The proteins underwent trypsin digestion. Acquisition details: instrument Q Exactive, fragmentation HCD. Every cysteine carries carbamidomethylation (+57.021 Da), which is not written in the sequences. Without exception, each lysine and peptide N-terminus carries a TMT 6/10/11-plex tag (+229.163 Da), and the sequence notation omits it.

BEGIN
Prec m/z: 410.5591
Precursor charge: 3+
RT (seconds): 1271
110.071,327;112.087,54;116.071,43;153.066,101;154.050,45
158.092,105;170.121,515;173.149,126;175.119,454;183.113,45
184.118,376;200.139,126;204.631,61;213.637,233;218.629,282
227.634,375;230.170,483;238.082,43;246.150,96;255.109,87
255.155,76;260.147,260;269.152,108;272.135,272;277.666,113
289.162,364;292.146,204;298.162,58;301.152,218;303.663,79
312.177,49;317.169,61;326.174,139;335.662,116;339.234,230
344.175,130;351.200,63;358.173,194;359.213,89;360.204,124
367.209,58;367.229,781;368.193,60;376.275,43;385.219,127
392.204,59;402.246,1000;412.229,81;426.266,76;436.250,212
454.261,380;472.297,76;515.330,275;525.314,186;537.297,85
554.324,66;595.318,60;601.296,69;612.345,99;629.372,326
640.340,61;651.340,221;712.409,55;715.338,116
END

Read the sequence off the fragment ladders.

The precursor at m/z 410.5591 with charge 3+ has a neutral mass of 1228.655 Da.

y ions in order from the C-terminus, measured from water plus a proton (19.018):
y1 175.119: +156.101 = R
y2 289.162: +114.043 = N
y3 402.246: +113.084 = L/I
y4 515.330: +113.084 = L/I
y5 629.372: +114.042 = N
Last y -> MH+ (whole peptide): 600.29 = a gap (residues unknown)

Reading from the N-terminal end, the b series starts at a proton (1.007):
b1 367.229: +366.222 = H with the terminal +229.16
b2 454.261: +87.032 = S
b3 601.296: +147.035 = M(+15.99)
b4 715.338: +114.042 = N

The spectrum matches HSM[+15.9949]NILNR, whose calculated mass is 1228.655 Da. The masses do not tell L from I, so that choice is not read from the ladders.

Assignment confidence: almost certain
Fragment matches:
| m/z | ion |
|---|---|
| 402.246 | y3 |
| 367.229 | b1 |
| 230.170 | tag ion |
| 175.119 | y1 |
| 454.261 | b2 |
| 184.118 | b1²⁺ |
| 227.634 | b2²⁺ |
| 289.162 | y2 |
| 110.071 | Imm-H |
| 629.372 | y5 |
| 218.629 | b2-H2O²⁺ |
| 515.330 | y4 |
| 272.135 | y2-NH3 |
| 339.234 | a1 |
| 651.340 | b4-CH4SO |
| 301.152 | b3²⁺ |
| 436.250 | b2-H2O |
| 292.146 | b3-H2O²⁺ |
| 358.173 | b4²⁺ |
| 385.219 | y3-NH3 |
| 715.338 | b4 |
| 158.092 | y1-NH3 |
| 612.345 | y5-NH3 |
| 537.297 | b3-CH4SO |
| 426.266 | a2 |
| 601.296 | b3 |
| 712.409 | y6-CH4SO |
| 112.087 | Imm-R-NH3 |